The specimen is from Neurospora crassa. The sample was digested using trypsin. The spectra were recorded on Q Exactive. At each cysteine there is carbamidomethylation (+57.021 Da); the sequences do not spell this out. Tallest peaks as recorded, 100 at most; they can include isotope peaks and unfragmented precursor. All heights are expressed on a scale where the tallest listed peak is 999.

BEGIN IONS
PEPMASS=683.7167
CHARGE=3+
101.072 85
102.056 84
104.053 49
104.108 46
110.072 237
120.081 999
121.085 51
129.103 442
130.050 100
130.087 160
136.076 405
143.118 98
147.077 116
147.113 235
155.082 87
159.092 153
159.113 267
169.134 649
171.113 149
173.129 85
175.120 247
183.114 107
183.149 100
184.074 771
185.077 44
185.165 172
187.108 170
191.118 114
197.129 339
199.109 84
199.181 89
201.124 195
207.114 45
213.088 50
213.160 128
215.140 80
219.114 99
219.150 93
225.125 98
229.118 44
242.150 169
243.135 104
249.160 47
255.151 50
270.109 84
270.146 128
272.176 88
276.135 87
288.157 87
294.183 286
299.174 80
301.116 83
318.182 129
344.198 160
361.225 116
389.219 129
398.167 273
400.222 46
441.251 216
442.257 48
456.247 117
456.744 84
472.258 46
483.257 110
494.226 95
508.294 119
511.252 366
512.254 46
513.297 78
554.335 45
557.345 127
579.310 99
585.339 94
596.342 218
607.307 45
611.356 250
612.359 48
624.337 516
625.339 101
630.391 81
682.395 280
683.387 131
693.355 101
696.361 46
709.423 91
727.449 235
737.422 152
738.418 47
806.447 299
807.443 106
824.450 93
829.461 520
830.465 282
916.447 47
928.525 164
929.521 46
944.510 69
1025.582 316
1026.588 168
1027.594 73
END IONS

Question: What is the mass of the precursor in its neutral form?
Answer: Taking the proton mass 1.00728 off the m/z and then multiplying by 3 gives 2048.128 Da.

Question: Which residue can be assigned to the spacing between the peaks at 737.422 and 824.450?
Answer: The peaks are 87.028 apart, matching serine (S) with residue mass 87.032.

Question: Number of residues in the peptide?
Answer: Residues: 19.

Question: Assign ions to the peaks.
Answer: y1 +K (147.113), y2 +F (294.183), y3 +F (441.251), y4 +L (554.335), y5 +G (611.356), y7 +FA (829.461), y8 +V (928.525), y9 +P (1025.582), y9 2+ (513.297), b5 (511.252), b6 +L (624.337), b7 +I (737.422), b8 +S (824.450), y1-H2O (129.103), y1-NH3 (130.087), b5-NH3 (494.226), b6-NH3 (607.307), b8-H2O (806.447), a2 (183.149), a5 (483.257), a6 (596.342), a7 (709.423), AGL internal (242.150), PDG internal (270.109), SVT-H2O internal (270.146), FAG internal (276.135), SVT internal (288.157), GQL internal (299.174), DGQ internal (301.116), VFA internal (318.182), PVF internal (344.198), FAGL internal (389.219), PDGQ internal (398.167), PVFAG internal (472.258), PVFAGL internal (585.339), Q immonium (101.072), F immonium (120.081), F immonium M+1 (121.085), y3 M+1 (442.257), b5 M+1 (512.254), y5 M+1 (612.359), b6 M+1 (625.339), b8-H2O M+1 (807.443), y7 M+1 (830.465), y8 M+1 (929.521), y9 M+1 (1026.588), y9 M+2 (1027.594)

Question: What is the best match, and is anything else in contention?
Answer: LPDGQLISVTPVFAGLFFK, firm

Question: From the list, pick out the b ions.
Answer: b5, b6, b7 and b8.

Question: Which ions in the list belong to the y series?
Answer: y1, y2, y3, y4, y5, y7, y8 and y9.